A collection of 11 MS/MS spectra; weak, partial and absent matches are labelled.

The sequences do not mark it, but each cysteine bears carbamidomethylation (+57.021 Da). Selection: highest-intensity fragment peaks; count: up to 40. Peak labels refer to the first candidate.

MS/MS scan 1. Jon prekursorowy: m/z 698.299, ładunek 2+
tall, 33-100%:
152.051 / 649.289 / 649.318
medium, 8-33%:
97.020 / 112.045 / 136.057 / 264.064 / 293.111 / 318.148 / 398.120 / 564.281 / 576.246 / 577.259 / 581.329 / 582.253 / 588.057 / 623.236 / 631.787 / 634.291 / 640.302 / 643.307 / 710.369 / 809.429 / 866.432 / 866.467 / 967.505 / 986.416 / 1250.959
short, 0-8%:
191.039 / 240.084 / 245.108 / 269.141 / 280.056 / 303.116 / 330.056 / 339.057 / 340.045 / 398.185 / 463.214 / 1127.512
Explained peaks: 581.33 -> y4 | 710.37 -> y5 | 809.43 -> y6 | 866.47 -> y7 | 967.51 -> y8 | 1127.51 -> y9 | 564.28 -> y9++ | 576.25 -> b10-H3PO4++ | 649.32 -> parent-H3PO4++
Putative IDs:
1. S[+79.9663]TCTGVEMFRK (80%)
2. ST[+79.9663]CTGVEMFRK (20%)
These differ only in where the modification sits.
Source protein: Elongation factor Tu (tufA, P0A6N3)
Observed mass: 1394.583 Da

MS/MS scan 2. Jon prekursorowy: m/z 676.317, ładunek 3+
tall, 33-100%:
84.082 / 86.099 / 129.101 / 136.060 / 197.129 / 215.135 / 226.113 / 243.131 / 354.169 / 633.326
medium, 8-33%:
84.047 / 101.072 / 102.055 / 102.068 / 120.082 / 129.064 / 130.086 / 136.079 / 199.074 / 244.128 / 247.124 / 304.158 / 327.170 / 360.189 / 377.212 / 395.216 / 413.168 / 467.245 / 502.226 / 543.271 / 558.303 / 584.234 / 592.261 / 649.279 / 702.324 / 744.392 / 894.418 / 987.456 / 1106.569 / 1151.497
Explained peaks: 633.33 -> y6 | 894.42 -> y8 | 243.13 -> b2 | 129.10 -> y1-H2O | 130.09 -> y1-NH3 | 360.19 -> y3-NH3 | 354.17 -> b3-H2O | 467.25 -> b4-H2O | 987.46 -> b8-NH3 | 102.06 -> a1 | 215.14 -> a2 | 84.08 -> immonium K-NH3 | 86.10 -> immonium L/I | 101.07 -> immonium Q | 120.08 -> immonium F
Putative IDs:
1. EIELEDKFENM[+15.9949]GAQMVK (35%)
2. EIELEDKFENMGAQM[+15.9949]VK (25%)
These differ only in where the modification sits.
Observed mass: 2025.929 Da

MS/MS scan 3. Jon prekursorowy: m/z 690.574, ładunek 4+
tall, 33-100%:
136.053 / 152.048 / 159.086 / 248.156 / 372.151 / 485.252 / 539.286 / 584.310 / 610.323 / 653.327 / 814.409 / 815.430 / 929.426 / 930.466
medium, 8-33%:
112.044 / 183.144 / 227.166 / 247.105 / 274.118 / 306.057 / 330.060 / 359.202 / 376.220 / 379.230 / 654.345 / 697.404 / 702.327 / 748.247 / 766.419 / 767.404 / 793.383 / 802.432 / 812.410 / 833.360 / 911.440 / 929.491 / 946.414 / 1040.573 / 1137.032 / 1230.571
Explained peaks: 248.16 -> y2 | 376.22 -> y3 | 539.29 -> y4 | 610.32 -> y5 | 814.41 -> y7 | 929.43 -> y8 | 372.15 -> b3 | 584.31 -> b5 | 911.44 -> y8-H2O | 653.33 -> b6-H2O | 766.42 -> b7-H2O | 767.40 -> b7-NH3 | 247.11 -> a2
Putative IDs:
1. [-17.0265]-QYPIVSIEDGLDESDWDGFAYQTK (90%)
Modifications: cyclisation to pyroglutamate on the N-terminus
Source protein: Enolase (eno, P0A6Q1)
Observed mass: 2758.267 Da
Order not fixed by the main ion series: Q1-P3, I4-V5, S6-W16, G18-F19, T23-K24

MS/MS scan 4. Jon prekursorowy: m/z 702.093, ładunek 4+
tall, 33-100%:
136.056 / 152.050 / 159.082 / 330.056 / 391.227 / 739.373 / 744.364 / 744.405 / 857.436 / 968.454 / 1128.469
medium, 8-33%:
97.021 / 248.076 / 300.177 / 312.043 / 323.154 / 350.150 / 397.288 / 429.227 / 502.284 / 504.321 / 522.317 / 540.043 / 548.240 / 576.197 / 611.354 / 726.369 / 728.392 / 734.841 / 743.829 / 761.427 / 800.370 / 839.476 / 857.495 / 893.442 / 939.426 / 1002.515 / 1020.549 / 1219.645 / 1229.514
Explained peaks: 739.37 -> y6 | 1128.47 -> y9 | 1229.51 -> y10 | 743.83 -> y13++ | 800.37 -> y14++ | 548.24 -> b5 | 323.15 -> b6++ | 744.36 -> b7 | 857.44 -> b8 | 429.23 -> b8++ | 726.37 -> b7-H2O | 1002.52 -> b9-H2O | 504.32 -> internal PPPVL
Putative IDs:
1. DHTPPPVLYWLSGLTCNDENFTTK (90%)
Modifications: only the fixed ones
Source protein: S-formylglutathione hydrolase YeiG (yeiG, Q8X635)
Observed mass: 2804.343 Da
Order not fixed by the main ion series: D1-P5, Y9-W10, S12-L14, C16-D18, E19-K24

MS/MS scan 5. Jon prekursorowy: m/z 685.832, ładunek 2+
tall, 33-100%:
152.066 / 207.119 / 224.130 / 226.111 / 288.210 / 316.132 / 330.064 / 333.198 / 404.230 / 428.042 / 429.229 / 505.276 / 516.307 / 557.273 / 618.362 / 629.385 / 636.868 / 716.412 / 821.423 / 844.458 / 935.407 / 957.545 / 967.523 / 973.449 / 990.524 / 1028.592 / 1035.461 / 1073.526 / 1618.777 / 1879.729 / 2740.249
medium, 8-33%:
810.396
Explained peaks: 629.39 -> y5 | 716.41 -> y6 | 844.46 -> y7 | 957.55 -> y8 | 316.13 -> b3-H3PO4 | 557.27 -> b5-H3PO4
Putative IDs:
1. S[+79.9663]VM[+15.9949]LQSLNNIR (90%)
Modifications: phosphorylation on S1 and oxidation on M3
Source protein: DNA-binding protein StpA (stpA, P0ACG2)
Observed mass: 1369.649 Da
Order not fixed by the main ion series: S1-M3, L7-R11

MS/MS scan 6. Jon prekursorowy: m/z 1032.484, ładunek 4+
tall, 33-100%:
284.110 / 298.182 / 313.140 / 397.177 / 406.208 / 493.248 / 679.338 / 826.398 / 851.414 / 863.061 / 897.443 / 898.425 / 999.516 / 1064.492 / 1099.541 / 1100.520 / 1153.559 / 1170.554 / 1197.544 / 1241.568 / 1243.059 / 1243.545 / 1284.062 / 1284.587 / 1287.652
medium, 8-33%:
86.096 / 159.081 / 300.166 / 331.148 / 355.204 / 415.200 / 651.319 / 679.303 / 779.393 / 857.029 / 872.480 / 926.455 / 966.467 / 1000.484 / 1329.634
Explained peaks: 406.21 -> y4 | 493.25 -> y5 | 679.34 -> y6 | 826.40 -> y7 | 897.44 -> y8 | 1099.54 -> y10 | 1170.55 -> y11 | 1243.55 -> y34+++ | 651.32 -> b6 | 1197.54 -> b12 | 1153.56 -> y11-NH3 | 1064.49 -> b11-H2O | 1284.06 -> b23-H2O++ | 1284.59 -> b23-NH3++ | 86.10 -> immonium L/I
Putative IDs:
1. IGEVHDGAATMDWMEQEQERGITITSAATTAFWSGMAK (60%)
Observed mass: 4125.907 Da

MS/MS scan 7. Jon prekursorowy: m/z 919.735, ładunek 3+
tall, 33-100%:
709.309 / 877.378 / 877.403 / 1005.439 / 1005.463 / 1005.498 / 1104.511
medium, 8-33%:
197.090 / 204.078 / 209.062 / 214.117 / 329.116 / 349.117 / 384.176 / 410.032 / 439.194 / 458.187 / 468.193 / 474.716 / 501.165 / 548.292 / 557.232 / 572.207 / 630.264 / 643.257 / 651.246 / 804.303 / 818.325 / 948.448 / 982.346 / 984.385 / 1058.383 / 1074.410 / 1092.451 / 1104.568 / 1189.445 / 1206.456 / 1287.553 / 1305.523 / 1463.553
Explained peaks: 709.31 -> y6 | 877.38 -> y8 | 439.19 -> y8++ | 474.72 -> y9++ | 1005.44 -> y10 | 1104.51 -> y11 | 214.12 -> b2 | 1206.46 -> b11 | 1305.52 -> b12 | 197.09 -> b2-NH3 | 1074.41 -> b10-H2O | 1189.45 -> b11-NH3 | 349.12 -> internal GSGM[+15.9949] | 458.19 -> internal DENV
Putative IDs:
1. NVGSFDNNDENVGSGM[+15.9949]VGAPACGDVMK (90%)
Modifications: oxidation on M16
Source protein: Iron-sulfur cluster assembly scaffold protein IscU (iscU, P0ACD6)
Observed mass: 2756.183 Da
Order not fixed by the main ion series: N1-V2, G3-N11, G13-M16, P20-A21, C22-K27

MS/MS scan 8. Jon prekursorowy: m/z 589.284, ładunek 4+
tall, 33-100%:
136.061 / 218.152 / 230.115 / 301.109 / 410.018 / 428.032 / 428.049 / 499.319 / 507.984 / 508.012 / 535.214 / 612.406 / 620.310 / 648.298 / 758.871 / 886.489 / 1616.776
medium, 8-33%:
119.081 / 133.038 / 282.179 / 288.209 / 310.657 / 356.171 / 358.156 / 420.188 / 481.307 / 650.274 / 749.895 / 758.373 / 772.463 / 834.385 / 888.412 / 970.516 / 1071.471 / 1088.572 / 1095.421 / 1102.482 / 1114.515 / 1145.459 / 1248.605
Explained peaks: 218.15 -> y2 | 499.32 -> y5 | 612.41 -> y6 | 886.49 -> y8 | 1088.57 -> y10 | 1248.61 -> y11 | 420.19 -> b4 | 535.21 -> b5 | 648.30 -> b6 | 834.39 -> b8 | 282.18 -> internal LAP
Putative IDs:
1. YAGQDIVSNASCTTNCLAPLAK (90%)
Modifications: only the fixed ones
Source protein: Glyceraldehyde-3-phosphate dehydrogenase A (gapA, P0A9B4)
Observed mass: 2353.107 Da
Order not fixed by the main ion series: Y1-Q4, V7-S8, N9-S11, N15-C16, A18-L20, A21-K22

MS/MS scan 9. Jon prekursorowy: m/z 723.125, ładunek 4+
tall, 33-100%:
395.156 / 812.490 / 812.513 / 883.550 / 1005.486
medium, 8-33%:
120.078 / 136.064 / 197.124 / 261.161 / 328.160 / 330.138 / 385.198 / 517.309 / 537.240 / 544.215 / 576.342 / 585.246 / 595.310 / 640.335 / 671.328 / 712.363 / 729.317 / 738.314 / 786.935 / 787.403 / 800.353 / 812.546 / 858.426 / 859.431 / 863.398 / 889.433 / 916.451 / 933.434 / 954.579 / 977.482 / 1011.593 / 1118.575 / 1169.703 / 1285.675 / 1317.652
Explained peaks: 517.31 -> y5 | 812.49 -> y8 | 883.55 -> y9 | 954.58 -> y10 | 1011.59 -> y11 | 858.43 -> b9 | 1005.49 -> b10 | 1118.58 -> b11 | 1317.65 -> b14 | 576.34 -> y13-H2O++ | 977.48 -> a10 | 120.08 -> immonium F
Putative IDs:
1. AALEGADMVFIAAGMGGGTGTGAAPVVAEVAK (60%)
Observed mass: 2888.471 Da

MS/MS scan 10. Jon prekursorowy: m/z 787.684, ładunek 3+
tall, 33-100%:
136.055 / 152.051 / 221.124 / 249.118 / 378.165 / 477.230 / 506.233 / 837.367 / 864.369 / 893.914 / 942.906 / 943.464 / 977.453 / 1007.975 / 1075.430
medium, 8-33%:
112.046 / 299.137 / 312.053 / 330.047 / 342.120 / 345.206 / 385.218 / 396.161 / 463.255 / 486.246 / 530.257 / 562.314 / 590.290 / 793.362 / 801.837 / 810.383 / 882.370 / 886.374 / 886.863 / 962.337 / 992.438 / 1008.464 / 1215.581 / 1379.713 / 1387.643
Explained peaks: 342.12 -> y2 | 962.34 -> y8 | 1075.43 -> y9 | 886.37 -> y16++ | 942.91 -> y17++ | 992.44 -> y18++ | 378.17 -> b3 | 477.23 -> b4 | 506.23 -> y4-H3PO4 | 864.37 -> y8-H3PO4 | 977.45 -> y9-H3PO4 | 801.84 -> y15-H3PO4++ | 837.37 -> y16-H3PO4++ | 893.91 -> y17-H3PO4++ | 943.46 -> y18-H3PO4++ | 1007.98 -> y19-H3PO4++
Putative IDs:
1. TFEVLATNGDTHLGGEDFDS[+79.9663]R (90%)
Modifications: phosphorylation on S20
Source protein: Chaperone protein DnaK (dnaK, P0A6Z0)
Observed mass: 2360.030 Da
Order not fixed by the main ion series: T1-E3, A6-H12, G14-D19, S20-R21

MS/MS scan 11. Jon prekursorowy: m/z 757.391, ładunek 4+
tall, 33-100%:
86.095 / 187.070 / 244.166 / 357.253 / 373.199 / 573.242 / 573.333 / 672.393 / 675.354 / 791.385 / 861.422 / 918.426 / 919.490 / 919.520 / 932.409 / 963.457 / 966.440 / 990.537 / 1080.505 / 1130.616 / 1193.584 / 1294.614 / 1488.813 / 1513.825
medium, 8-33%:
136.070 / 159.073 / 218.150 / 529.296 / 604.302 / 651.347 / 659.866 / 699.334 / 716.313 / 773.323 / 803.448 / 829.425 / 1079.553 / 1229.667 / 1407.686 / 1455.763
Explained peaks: 244.17 -> y2 | 357.25 -> y3 | 573.33 -> y5 | 672.39 -> y6 | 803.45 -> y7 | 963.46 -> y8 | 1294.61 -> y11 | 1407.69 -> y12 | 919.49 -> b8 | 990.54 -> b9 | 659.87 -> b13++ | 1488.81 -> b15 | 1130.62 -> b11-H2O | 1229.67 -> b12-H2O | 651.35 -> b13-NH3++ | 86.10 -> immonium L/I
Putative IDs:
1. VTRSALQYAASVAGLMITTECMVTDLPK (90%)
Modifications: only the fixed ones
Source protein: Chaperonin GroEL (groEL, P0A6F7)
Observed mass: 3025.535 Da
Order not fixed by the main ion series: V1-Y8, A10-A13, G14-L15, T18-E20, T24-D25, P27-K28

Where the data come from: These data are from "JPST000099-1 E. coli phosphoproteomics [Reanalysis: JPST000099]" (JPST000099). The sample comes from Escherichia coli. Peptides were produced with trypsin as the protease. MS used: TripleTOF 5600.